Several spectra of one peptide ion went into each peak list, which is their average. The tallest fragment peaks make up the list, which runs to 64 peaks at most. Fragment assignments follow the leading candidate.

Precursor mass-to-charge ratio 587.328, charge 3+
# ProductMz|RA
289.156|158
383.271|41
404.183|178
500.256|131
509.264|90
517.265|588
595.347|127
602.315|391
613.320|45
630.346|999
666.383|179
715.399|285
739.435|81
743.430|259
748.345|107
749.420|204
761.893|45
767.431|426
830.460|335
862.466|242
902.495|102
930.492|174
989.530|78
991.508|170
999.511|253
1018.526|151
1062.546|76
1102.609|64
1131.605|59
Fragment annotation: y2 = 289.156, y3 = 404.183, y4 = 517.265, y5 = 630.346, y6 = 743.430, y7 = 830.460, b3 = 383.271, b5 = 595.347, b6 = 666.383, b7 = 767.431, b8 = 930.492, b9++ = 509.264, y5-NH3 = 613.320, b7-H2O = 749.420, b9-H2O = 999.511, a7 = 739.435, a8 = 902.495
Rank 1: ILRPDATYSILIDNR
How sure: near certain, 99%
Alternative assignments: none
Modifications: none
Monoisotopic mass: 1758.9628 Da
Explained intensity: 70%
Bonds covered: 10 of 14

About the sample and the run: The sample was prepared from Zea mays. Peptides were fragmented with CID.